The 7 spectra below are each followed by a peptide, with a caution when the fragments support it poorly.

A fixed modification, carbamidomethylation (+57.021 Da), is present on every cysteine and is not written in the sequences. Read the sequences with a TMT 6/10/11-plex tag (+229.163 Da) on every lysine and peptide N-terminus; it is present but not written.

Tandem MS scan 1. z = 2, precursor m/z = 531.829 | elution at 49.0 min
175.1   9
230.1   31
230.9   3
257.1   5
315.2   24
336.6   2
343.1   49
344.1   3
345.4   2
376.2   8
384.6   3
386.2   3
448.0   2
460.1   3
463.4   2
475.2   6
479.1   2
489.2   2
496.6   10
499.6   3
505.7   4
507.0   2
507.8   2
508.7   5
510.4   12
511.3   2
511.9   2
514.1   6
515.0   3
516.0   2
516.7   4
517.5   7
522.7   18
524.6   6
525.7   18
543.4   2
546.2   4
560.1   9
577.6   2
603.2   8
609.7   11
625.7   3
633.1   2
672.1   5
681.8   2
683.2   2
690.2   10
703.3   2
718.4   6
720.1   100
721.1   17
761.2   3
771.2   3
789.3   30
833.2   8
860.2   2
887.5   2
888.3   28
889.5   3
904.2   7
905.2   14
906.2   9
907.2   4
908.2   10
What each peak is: [(175.1, "y1+ +R"), (460.1, "y4+ +SVV"), (720.1, "y6+ +PY"), (343.1, "b1+ +L"), (603.2, "b3+ +PY"), (690.2, "b4+ +S"), (789.3, "b5+ +V"), (888.3, "b6+ +V"), (257.1, "y2-NH3+"), (672.1, "b4-H2O+"), (771.2, "b5-H2O+"), (315.2, "a1+"), (522.7, "p-H2O++"), (721.1, "y6+ M+1"), (889.5, "b6+ M+1")]
Best hit: LPYSVVR (30%)

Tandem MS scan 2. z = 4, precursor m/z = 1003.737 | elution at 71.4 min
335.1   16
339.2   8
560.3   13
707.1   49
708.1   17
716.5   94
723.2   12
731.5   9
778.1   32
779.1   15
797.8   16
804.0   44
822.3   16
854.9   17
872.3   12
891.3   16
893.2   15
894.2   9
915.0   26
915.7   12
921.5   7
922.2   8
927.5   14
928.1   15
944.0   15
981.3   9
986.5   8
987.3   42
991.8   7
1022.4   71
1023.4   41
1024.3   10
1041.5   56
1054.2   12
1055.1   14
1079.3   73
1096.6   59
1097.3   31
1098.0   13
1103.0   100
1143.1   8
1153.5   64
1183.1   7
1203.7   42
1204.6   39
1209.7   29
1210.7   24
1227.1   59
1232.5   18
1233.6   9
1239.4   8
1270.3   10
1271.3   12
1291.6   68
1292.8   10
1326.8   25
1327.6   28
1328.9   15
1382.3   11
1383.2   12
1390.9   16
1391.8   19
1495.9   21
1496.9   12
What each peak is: no assignments
Best hit: unidentified

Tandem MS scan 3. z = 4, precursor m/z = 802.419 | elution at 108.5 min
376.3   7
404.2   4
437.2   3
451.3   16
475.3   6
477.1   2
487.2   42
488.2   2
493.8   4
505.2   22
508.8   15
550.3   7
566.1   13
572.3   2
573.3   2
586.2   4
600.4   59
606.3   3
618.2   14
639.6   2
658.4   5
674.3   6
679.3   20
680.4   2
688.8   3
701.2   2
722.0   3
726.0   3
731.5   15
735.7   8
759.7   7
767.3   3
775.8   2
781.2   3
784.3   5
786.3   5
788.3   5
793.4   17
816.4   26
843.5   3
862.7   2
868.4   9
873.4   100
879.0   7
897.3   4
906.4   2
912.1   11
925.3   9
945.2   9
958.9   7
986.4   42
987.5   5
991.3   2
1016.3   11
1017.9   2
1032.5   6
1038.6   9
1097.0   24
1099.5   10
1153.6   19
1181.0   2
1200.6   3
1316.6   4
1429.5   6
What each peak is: no assignments
Best hit: none found

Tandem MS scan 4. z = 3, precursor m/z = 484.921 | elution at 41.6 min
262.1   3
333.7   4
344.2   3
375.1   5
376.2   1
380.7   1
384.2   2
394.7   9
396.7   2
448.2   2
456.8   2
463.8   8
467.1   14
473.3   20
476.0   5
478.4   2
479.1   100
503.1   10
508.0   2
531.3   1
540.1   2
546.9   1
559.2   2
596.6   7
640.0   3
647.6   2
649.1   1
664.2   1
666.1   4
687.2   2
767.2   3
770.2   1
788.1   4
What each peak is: no assignments
Best hit: none found

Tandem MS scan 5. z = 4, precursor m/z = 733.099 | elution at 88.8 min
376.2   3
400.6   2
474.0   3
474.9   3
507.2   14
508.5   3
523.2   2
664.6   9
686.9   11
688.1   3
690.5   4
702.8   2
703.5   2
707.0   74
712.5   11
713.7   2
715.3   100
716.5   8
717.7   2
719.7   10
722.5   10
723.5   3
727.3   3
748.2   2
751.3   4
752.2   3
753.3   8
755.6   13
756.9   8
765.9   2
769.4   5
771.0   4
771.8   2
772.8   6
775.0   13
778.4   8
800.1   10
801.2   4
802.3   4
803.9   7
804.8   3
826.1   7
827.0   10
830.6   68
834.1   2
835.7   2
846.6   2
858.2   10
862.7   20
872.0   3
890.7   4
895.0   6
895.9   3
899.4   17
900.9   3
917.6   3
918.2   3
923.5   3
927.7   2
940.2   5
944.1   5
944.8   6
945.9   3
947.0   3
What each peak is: no assignments
Best hit: not identified

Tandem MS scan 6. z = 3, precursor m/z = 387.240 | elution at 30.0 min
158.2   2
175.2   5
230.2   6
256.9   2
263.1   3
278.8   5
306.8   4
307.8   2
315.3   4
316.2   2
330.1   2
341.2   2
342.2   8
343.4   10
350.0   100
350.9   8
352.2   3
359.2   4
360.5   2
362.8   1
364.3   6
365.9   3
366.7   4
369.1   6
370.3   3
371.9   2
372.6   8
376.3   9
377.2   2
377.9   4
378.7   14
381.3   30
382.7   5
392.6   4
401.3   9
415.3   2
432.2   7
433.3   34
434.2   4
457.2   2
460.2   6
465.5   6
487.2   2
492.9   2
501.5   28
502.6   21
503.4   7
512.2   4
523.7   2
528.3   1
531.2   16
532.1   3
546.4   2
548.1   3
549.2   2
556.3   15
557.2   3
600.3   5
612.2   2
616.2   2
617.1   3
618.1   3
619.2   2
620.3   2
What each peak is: [(376.3, "y1+ +K"), (433.3, "y2+ +G"), (401.3, "y6++"), (460.2, "b2+ +ET"), (381.3, "p-H2O+++"), (377.2, "y1+ M+1"), (434.2, "y2+ M+1")]
Best hit: ETPGLGK (85%)
Mods: only the fixed ones
Formula: C46[13C]8H92N10[15N]2O15
Explained intensity: 20%
Cleavages seen: 4 of 6

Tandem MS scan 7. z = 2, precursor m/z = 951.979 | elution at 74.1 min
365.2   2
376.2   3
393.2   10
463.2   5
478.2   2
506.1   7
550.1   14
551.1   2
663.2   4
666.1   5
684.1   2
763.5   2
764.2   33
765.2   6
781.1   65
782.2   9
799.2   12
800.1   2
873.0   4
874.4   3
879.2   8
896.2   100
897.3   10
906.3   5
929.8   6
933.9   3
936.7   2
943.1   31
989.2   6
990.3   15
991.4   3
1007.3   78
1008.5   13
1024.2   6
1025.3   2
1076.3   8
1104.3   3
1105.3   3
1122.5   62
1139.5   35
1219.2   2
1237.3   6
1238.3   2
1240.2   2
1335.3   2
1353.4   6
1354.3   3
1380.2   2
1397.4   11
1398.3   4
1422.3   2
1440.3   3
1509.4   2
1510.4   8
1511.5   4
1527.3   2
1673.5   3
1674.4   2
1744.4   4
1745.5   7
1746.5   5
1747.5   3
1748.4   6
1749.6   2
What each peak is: no assignments
Best hit: unassigned

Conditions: The sample was obtained from Mus musculus. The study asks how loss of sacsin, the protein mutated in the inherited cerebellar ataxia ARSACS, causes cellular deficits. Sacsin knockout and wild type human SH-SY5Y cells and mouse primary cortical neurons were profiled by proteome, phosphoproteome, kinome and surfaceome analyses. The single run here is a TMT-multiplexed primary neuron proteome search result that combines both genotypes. Proteins were cut into peptides with trypsin. Ions fragmented via CID. The fragment scans are low resolution (about ±0.5 m/z).